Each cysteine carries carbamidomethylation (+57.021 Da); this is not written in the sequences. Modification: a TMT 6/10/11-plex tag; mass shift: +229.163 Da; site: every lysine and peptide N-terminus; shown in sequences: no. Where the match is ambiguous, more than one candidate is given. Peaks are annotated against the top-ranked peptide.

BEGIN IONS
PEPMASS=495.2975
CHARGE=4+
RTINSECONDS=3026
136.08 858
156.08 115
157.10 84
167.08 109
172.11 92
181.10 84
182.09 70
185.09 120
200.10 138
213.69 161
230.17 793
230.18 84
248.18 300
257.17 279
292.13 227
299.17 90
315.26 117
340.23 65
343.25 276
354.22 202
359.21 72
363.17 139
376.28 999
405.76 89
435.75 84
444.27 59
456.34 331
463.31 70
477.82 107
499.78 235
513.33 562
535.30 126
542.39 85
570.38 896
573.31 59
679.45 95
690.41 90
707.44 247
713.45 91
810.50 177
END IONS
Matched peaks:
- Imm-Y, 136.08
- internal PS-28, 157.10
- internal PS-18, 167.08
- internal QA-28, 172.11
- internal PS, 185.09
- internal QA, 200.10
- cleaved tag, 230.17
- y2(2+), 257.17
- internal YQ, 292.13
- internal QAV, 299.17
- a1, 315.26
- b1, 343.25
- b4(2+), 354.22
- internal YQA, 363.17
- y1, 376.28
- y5(2+), 405.76
- b5(2+), 435.75
- b2, 456.34
- b6(2+), 499.78
- y2, 513.33
- b7(2+), 535.30
- a3, 542.39
- b3, 570.38
- a4, 679.45
- b4-17, 690.41
- b4, 707.44
- y4, 713.45
- y5, 810.50
Likeliest peptide: LLNHYQAVPSLHK, probability 99%
Modified residues: only the fixed ones
Theoretical neutral mass: 1977.1566 Da
From protein: Exostosin-like 2 (Extl2, Q9ES89)
Protein positions: 83-95
Organism: Mus musculus
Order not fixed by the main ion series: S10-L11

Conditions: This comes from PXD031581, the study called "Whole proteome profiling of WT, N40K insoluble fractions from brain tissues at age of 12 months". The sample under study is from Mus musculus. Conditions of this sample: run type: fraction series; material: hippocampus; time: 12 months of age; extract: RIPA-insoluble fraction (8 M urea, 2% SDS); tmt mix: wild type and N40K transgenic; fraction: 33. Digested with trypsin. Instrument and fragmentation method: Q Exactive HF, HCD.